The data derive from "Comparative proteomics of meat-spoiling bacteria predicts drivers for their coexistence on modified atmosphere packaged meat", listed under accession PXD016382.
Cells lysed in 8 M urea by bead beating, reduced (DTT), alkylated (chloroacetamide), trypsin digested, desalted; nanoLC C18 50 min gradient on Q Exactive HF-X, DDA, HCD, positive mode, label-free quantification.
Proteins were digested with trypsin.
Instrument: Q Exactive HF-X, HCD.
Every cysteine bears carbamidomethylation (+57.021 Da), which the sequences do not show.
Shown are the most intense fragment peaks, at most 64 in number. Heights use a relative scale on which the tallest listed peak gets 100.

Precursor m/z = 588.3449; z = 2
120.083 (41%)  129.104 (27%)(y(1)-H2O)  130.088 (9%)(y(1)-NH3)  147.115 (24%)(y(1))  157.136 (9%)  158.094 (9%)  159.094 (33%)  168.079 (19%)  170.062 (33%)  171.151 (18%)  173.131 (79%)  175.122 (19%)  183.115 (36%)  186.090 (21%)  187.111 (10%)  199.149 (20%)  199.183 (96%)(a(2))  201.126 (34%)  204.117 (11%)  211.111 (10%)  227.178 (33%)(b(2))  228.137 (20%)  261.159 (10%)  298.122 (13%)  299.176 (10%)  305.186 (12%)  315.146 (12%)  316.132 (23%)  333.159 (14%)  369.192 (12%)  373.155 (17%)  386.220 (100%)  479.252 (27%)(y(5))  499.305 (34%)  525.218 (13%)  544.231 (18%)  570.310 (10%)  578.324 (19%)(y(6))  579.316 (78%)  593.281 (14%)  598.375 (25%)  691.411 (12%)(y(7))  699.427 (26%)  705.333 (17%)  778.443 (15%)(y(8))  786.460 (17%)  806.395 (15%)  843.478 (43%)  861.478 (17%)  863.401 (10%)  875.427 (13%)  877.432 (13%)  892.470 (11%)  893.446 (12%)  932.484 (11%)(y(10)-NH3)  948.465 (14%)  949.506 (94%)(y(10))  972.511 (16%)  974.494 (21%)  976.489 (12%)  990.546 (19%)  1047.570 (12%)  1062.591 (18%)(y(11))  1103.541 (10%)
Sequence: ILGNSLVSASSK
Probability correct: 0.99
Mods: none; Formula: C50H90N14O18; Explained intensity: 25%; Cleavages seen: 7 of 11; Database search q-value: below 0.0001; Observed mass: 1174.675 Da; Order not fixed by the main ion series: G3-N4, S8-S11
Further peaks fit a co-eluting peptide: QGFGSTVIPNR (2+), giving y(1) 175.122, b(2) 186.090, b(3) 333.159, y(3) 386.220, y(4) 499.305, y(5) 598.375, y(6) 699.427, y(7) 786.460, y(8) 843.478, y(9) 990.546, y(10) 1047.570